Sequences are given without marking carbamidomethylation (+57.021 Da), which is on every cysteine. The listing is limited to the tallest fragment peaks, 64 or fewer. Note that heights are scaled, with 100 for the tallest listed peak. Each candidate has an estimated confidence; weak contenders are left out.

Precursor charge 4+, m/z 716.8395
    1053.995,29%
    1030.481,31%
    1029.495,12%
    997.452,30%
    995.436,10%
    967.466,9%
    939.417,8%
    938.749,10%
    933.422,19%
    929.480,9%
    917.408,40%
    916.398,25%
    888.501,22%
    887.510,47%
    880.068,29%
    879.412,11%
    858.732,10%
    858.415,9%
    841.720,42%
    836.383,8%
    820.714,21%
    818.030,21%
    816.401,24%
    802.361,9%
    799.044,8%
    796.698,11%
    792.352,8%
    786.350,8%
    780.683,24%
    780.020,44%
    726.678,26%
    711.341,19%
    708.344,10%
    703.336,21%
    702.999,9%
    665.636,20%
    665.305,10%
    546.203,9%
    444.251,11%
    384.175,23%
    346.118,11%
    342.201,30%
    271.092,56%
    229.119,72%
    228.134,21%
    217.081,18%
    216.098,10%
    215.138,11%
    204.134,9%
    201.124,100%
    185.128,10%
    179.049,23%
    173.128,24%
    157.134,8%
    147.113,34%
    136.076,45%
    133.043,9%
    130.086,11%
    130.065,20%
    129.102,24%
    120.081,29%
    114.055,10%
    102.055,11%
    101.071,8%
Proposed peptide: DLLANCAIQGDLESRDCSRM[Oxidation]VPAEK (prob. 0.90)
Mods: oxidation on M20
Theoretical neutral mass: 2863.3263 Da
Protein: Acyl-coenzyme A thioesterase 11 (ACOT11, Q8WXI4)
Residues: 193-217
Protein's organism: Homo sapiens
Observed mass: 2863.329 Da
Order taken from the database: D1-L2, G10-V21, P22-E24
Fragment matches:
m/z 147.113: y1
m/z 444.251: y4
m/z 933.422: y16 2+
m/z 997.452: y17 2+
m/z 665.305: y17 3+
m/z 1053.995: y18 2+
m/z 702.999: y18 3+
m/z 726.678: y19 3+
m/z 780.020: y20 3+
m/z 818.030: y21 3+
m/z 841.720: y22 3+
m/z 879.412: y23 3+
m/z 229.119: b2
m/z 342.201: b3
m/z 129.102: y1-H2O
m/z 130.086: y1-NH3
m/z 201.124: a2
m/z 346.118: internal ANC
m/z 101.071: immonium Q
m/z 102.055: immonium E
m/z 133.043: immonium C(cam)
m/z 665.636: y17 3+ iso1
m/z 703.336: y18 3+ iso1

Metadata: Material from Homo sapiens was analysed. Experimental condition: material: colorectal tissue, microdissected cells (FFPE); clinical group: normal mucosa. The digesting enzyme was trypsin. MS/MS fragmentation: HCD.